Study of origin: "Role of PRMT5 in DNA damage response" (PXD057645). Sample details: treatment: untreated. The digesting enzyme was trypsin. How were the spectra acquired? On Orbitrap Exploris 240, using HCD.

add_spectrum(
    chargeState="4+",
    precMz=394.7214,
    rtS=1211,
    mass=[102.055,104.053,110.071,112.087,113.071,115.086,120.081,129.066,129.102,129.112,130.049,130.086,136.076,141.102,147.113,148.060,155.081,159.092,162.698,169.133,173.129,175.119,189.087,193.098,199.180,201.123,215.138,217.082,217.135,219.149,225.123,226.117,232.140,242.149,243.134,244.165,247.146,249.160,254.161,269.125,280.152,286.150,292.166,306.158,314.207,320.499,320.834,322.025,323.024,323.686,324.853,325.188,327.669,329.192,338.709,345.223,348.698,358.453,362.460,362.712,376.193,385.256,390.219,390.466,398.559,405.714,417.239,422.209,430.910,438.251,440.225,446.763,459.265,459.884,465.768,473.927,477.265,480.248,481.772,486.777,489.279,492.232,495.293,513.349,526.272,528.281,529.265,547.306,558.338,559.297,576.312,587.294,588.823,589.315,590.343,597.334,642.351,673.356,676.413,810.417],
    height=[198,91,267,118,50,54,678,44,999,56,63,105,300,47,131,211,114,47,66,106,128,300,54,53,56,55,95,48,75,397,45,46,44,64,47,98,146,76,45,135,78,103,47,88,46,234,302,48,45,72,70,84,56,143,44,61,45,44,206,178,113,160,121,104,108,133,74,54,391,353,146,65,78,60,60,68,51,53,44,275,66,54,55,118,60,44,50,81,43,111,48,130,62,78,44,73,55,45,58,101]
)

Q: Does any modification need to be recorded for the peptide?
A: None to report.

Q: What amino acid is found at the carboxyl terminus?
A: Arginine, i.e. R.

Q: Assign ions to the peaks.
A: 102.06 a1, 112.09 Imm-R-NH3, 120.08 Imm-F, 129.11 Imm-R, 175.12 y1, 232.14 y2, 269.13 b2-NH3, 286.15 b2, 329.19 y3, 362.46 y13 4+, 362.71 y13 4+ isotope, 390.22 p-H2O 4+, 390.47 p-NH3 4+, 398.56 y11 3+, 422.21 b4-H2O, 430.91 y12 3+, 438.25 y8-NH3 2+, 440.23 b4, 446.76 y8 2+, 486.78 y9-NH3 2+, 495.29 y9 2+, 559.30 a5, 587.29 b5, 588.82 y11-NH3 2+, 597.33 y11 2+

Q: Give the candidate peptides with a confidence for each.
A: {"ERPGFPPRGPRPGR": "99%"}